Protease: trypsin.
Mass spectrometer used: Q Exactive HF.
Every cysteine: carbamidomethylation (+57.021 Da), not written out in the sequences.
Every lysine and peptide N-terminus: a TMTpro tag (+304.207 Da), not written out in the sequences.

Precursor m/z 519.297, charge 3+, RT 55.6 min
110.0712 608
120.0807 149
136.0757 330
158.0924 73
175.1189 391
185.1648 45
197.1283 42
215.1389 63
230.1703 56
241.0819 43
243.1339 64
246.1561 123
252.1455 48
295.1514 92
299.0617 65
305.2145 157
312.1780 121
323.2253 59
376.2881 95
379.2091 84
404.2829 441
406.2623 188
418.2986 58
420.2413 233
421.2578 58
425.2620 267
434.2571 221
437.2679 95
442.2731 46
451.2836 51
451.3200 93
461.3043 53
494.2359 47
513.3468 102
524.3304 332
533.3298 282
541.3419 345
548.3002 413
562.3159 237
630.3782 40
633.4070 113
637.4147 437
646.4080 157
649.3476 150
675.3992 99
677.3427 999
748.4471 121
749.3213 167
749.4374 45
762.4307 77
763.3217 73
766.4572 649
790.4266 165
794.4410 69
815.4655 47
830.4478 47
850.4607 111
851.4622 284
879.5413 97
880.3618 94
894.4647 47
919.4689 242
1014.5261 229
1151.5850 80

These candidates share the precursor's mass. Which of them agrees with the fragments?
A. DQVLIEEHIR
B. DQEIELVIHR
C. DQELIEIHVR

Best fit: B
The matched b and y ions number 4 for A, 12 for B and 8 for C.

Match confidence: 0.99
Marked peaks: immonium H (110.0712), y1-NH3 (158.0924), y1 (175.1189), internal-EI-CO (215.1389), internal-EI (243.1339), y2-NH3 (295.1514), intact tag (305.2145), y2 (312.1780), b1 (420.2413), y3 (425.2620), y4 (524.3304), b2 (548.3002), y5 (637.4147), a3 (649.3476), b3 (677.3427), y6-H2O (748.4471), y6-NH3 (749.4374), a4 (762.4307), y6 (766.4572), b4 (790.4266), y7 (879.5413), b5 (919.4689)